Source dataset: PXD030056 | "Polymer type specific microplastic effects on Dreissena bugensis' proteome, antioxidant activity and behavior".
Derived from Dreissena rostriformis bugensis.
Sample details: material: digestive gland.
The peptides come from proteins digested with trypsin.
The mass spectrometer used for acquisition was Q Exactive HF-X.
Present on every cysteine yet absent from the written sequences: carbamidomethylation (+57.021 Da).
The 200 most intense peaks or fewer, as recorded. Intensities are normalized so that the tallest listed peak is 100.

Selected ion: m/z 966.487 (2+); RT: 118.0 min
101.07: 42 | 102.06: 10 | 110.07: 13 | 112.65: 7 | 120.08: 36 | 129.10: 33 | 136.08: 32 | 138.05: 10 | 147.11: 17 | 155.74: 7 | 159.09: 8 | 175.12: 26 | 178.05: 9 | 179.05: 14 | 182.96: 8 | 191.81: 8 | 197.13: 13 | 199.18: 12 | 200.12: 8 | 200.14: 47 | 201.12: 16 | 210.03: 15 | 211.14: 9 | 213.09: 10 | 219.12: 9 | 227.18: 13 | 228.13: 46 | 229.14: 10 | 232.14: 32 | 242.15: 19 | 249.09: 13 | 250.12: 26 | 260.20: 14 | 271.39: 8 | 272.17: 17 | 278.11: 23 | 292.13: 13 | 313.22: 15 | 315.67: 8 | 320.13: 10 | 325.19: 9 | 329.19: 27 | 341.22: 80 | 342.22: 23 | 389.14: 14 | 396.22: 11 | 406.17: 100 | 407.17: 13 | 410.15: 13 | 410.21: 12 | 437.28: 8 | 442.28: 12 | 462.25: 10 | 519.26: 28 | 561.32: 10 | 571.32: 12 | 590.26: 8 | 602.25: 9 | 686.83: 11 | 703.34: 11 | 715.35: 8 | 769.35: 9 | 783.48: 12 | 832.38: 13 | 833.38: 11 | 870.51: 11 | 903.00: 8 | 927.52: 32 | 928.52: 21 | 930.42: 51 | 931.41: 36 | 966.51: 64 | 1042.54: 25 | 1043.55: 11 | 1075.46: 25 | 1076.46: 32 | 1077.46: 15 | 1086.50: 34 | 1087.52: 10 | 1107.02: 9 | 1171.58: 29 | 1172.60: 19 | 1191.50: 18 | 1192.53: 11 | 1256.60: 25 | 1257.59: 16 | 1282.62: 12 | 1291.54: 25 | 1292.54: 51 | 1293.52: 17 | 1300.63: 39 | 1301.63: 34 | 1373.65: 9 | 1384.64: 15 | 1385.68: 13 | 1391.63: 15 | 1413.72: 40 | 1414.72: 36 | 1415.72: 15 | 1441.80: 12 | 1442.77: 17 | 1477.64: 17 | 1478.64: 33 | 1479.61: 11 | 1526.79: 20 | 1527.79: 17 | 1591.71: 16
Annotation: y1 +R at 175.12, y2 +P at 272.17, y3 +G at 329.19, y4 +I at 442.28, y5 +E at 571.32, y7 +LV at 783.48, y8 +S at 870.51, y9 +G at 927.52, y10 +D at 1042.54, y11 +E at 1171.58, y12 +E at 1300.63, y13 +L at 1413.72, y14 +I at 1526.79, b2 +NY at 278.11, b3 +Q at 406.17, b4 +I at 519.26, y12-18 at 1282.62, b3-17 at 389.14, a2 at 250.12, immonium Q at 101.07, immonium E at 102.06, immonium Y at 136.08, y9 M+1 at 928.52, y10 M+1 at 1043.55, y12 M+1 at 1301.63, y13 M+1 at 1414.72, y13 M+2 at 1415.72, y14 M+1 at 1527.79
Peptide: NYQILEEDGSLVEIGPR, probability 99%
PTMs: none | Matched intensity: 34% | Bonds covered: 14 of 16 | Neutral mass: 1930.959 Da | Stretches of unproven order: N1-Y2, L11-V12
Further peaks fit a co-eluting peptide: NLLLSVTDGADELDENGR, charge 2, m/z 965.97; its peaks: b2 at 228.13, y2 at 232.14, b3 at 341.22, y6 at 703.34, y7 at 832.38, y10 at 1075.46, y12 at 1291.54, y14 at 1477.64